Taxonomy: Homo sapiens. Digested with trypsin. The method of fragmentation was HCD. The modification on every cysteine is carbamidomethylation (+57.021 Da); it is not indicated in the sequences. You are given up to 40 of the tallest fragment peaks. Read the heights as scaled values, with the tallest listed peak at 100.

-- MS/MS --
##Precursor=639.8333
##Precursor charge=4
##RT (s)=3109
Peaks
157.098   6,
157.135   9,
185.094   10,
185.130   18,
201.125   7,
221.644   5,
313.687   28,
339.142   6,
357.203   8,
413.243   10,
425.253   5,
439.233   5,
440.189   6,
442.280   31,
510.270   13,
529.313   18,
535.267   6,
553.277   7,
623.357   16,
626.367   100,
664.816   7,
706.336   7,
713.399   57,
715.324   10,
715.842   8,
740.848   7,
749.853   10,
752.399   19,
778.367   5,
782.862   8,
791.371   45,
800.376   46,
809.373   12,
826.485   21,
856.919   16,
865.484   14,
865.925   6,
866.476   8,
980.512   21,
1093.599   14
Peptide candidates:
#1 SNHTIWFGHFTTSTILSPSPGIR [0.99]
Mods: none; Chemical formula: C117H174N32O33; Precursor mass error: +4.7 ppm; Bond coverage: 9 of 22; Stretches of unproven order: S1-H3, W6-T11, T12-I15, P20-R23
Annotated peaks:
  157.10 SP-CO internal
  185.09 SP internal
  201.13 LS internal
  221.64 y4++
  313.69 y6++
  339.14 b3
  357.20 y7++
  425.25 y4-NH3
  440.19 b4
  442.28 y4
  529.31 y5
  535.27 b5-H2O
  553.28 b5
  626.37 y6
  664.82 b11++
  706.34 b12-H2O++
  713.40 y7
  749.85 b13-H2O++
  800.38 b14-H2O++
  826.49 y8
  856.92 b15-H2O++
  865.93 b15++